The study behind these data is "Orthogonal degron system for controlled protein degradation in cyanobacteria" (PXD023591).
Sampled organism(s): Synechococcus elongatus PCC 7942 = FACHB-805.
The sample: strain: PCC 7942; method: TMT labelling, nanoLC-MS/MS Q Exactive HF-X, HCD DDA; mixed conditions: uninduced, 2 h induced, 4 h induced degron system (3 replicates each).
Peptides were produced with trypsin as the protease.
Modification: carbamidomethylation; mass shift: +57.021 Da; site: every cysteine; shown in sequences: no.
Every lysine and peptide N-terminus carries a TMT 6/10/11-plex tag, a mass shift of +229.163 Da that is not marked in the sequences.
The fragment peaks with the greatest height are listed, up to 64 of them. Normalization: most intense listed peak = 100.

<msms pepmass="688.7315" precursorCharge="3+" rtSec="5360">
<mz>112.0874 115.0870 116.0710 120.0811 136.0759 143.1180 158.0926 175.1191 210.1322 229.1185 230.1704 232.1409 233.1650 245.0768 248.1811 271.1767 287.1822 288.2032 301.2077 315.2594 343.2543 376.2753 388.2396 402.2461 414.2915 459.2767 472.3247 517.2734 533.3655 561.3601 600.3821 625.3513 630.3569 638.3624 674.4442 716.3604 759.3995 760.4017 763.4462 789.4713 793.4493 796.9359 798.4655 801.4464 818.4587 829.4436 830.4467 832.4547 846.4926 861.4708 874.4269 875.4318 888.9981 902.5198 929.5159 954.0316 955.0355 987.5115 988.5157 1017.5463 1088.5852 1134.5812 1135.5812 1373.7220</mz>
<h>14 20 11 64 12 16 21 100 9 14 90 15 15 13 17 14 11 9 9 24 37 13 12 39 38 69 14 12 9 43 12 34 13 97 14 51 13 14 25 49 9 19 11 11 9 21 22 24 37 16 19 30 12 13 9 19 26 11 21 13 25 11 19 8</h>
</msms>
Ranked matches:
- IAFLDGIADRYQALLR | 99%
Modifications: only the fixed ones | Formula: C92[13C]4H155N24[15N]O25 | Calculated monoisotopic mass: 2063.1730 Da | Precursor mass error: -0.2 ppm | Share of listed intensity explained: 57% | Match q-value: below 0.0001 | Measured neutral mass: 2063.173 Da | Residues whose order the peaks leave open: I7-R10
Identified fragments: y1 (175.1191) | y2 (288.2032) | y4 (472.3247) | y5 (600.3821) | y6 (763.4462) | y11++ (638.3624) | y15++ (861.4708) | b1 (343.2543) | b2 (414.2915) | b3 (561.3601) | b4 (674.4442) | b5 (789.4713) | b6 (846.4926) | b12++ (796.9359) | b13++ (832.4547) | b14++ (888.9981) | y1-NH3 (158.0926) | y2-NH3 (271.1767) | y7-NH3 (902.5198) | y8-NH3 (1017.5463) | y9-NH3 (1088.5852) | y12-NH3 (1373.7220) | a1 (315.2594) | a3 (533.3655) | internal-LD (229.1185) | R-NH3 immonium (112.0874) | F immonium (120.0811) | Y immonium (136.0759) | tag ion (230.1704)
Probably mixed in: ASAPCIVFIDEIDAVGR, charge 3, m/z 688.03; its peaks: y2 (232.1409) | b2 (388.2396) | y4 (402.2461) | b3 (459.2767) | y5 (517.2734) | y6 (630.3569) | b5 (716.3604) | y7 (759.3995) | b6 (829.4436) | y8 (874.4269) | y9 (987.5115) | y10 (1134.5812)